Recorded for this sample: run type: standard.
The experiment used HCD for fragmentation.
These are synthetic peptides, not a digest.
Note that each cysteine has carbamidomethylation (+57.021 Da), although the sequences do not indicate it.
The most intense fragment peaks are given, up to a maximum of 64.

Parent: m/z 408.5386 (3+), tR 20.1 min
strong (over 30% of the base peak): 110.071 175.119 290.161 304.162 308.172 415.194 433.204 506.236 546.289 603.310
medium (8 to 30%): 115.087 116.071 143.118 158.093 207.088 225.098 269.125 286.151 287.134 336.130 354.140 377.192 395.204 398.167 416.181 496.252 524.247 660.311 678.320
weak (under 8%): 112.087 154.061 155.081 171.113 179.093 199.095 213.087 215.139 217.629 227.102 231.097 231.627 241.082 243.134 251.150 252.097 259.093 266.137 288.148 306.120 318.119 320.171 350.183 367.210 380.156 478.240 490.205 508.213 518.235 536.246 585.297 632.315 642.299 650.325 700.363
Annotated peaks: 175.119 (y1 +R), 304.162 (y2 +E), 433.204 (y3 +E), 546.289 (y4 +L), 603.310 (y5 +G), 700.363 (y6 +P), 171.113 (b2 +GL), 308.172 (b3 +H), 395.204 (b4 +S), 524.247 (b5 +E), 678.320 (b7 +PG), 158.093 (y1-NH3), 286.151 (y2-H2O), 287.134 (y2-NH3), 415.194 (y3-H2O), 416.181 (y3-NH3), 585.297 (y5-H2O), 290.161 (b3-H2O), 377.192 (b4-H2O), 506.236 (b5-H2O), 660.311 (b7-H2O), 143.118 (a2), 367.210 (a4), 496.252 (a5), 650.325 (a7), 155.081 (PG internal), 207.088 (HS-H2O internal), 215.139 (LE-CO internal), 225.098 (HS internal), 227.102 (EP internal), 231.097 (EE-CO internal), 241.082 (EE-H2O internal), 243.134 (LE internal), 251.150 (LH internal), 259.093 (EE internal), 336.130 (HSE-H2O internal), 354.140 (HSE internal), 110.071 (Imm-H), 112.087 (Imm-R-NH3)
Top hit: GLHSEPGLEER
Confidence: very strong
Other contenders: none
Mods: none
Chemical formula: C51H82N16O19
Mass error: -0.2 ppm
Cleavages seen: 9 of 10
Order not shown by the fragments: G1-L2